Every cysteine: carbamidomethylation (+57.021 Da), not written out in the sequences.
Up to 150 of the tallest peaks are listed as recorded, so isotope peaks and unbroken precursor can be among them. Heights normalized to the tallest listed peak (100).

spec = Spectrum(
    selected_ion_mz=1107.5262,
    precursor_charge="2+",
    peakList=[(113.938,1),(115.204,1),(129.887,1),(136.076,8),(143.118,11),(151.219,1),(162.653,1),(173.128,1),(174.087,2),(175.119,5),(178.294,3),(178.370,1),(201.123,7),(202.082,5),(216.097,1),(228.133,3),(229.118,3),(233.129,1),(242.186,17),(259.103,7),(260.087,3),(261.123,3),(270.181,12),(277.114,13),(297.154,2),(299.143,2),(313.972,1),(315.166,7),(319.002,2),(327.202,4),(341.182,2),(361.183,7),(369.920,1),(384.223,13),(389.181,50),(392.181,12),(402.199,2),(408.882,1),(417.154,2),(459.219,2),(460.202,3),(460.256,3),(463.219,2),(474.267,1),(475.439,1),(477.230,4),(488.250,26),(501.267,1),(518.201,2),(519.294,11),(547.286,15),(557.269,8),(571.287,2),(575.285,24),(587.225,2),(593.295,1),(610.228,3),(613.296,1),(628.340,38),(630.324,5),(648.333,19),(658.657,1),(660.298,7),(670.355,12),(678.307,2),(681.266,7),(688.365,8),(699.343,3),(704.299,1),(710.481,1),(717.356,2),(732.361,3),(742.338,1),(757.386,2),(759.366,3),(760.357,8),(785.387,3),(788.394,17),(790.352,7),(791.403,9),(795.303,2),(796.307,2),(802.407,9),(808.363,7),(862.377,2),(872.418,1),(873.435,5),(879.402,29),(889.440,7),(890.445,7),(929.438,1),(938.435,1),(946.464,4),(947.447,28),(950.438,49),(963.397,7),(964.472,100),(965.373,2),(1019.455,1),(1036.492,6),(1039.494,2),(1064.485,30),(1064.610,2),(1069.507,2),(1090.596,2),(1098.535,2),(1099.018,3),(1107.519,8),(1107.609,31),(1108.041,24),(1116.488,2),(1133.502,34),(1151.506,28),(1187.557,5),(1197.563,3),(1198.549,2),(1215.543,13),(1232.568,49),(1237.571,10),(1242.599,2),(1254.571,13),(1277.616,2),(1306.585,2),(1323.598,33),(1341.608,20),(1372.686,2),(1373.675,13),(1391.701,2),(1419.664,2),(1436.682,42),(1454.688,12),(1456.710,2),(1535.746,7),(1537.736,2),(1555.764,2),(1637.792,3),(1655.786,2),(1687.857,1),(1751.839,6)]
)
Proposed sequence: no confident match

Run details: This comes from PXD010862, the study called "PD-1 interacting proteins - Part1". The sample was prepared from Mus musculus. Proteins were cut into peptides with trypsin. Instrument | Orbitrap Fusion Lumos. Where isotope peaks gave a fragment's charge, it was converted to its singly charged m/z.